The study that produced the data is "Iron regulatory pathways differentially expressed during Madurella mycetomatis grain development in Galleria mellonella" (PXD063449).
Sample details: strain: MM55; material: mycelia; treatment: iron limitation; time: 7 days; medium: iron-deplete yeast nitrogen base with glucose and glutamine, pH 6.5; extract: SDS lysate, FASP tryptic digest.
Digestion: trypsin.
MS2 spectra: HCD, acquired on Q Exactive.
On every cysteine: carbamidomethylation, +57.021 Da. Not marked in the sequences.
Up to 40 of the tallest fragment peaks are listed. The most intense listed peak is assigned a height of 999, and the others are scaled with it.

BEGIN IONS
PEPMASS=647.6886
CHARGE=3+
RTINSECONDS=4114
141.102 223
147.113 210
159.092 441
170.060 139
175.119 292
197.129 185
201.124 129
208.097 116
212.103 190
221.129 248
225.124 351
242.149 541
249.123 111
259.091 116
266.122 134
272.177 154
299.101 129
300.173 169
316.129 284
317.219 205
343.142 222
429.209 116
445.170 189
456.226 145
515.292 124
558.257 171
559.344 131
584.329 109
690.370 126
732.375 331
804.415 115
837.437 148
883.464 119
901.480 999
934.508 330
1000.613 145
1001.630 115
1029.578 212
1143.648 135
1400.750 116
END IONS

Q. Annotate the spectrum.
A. 147.113 (y1); 159.092 (imm(W)); 212.103 (PN internal); 225.124 (b2-NH3); 242.149 (b2); 259.091 (EE internal); 272.177 (LW-CO internal); 300.173 (LW internal); 316.129 (WE internal); 317.219 (y3); 343.142 (PNM internal); 445.170 (WEE internal); 456.226 (PNMI internal); 515.292 (y9²⁺); 558.257 (LWEE internal); 559.344 (y5); 883.464 (y8-H2O); 901.480 (y8); 1029.578 (y9); 1400.750 (y12)

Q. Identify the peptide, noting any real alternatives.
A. IQLWEEIKPNMIEGLK [99%]

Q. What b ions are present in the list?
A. b2.

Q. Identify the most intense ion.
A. The peak at m/z 901.480 is assigned to y8, which represents the last 8 residues (PNMIEGLK), charge 1+.

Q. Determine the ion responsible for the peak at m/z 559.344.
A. Assignment for m/z 559.344: y5, i.e. the last 5 residues (IEGLK), charge 1+.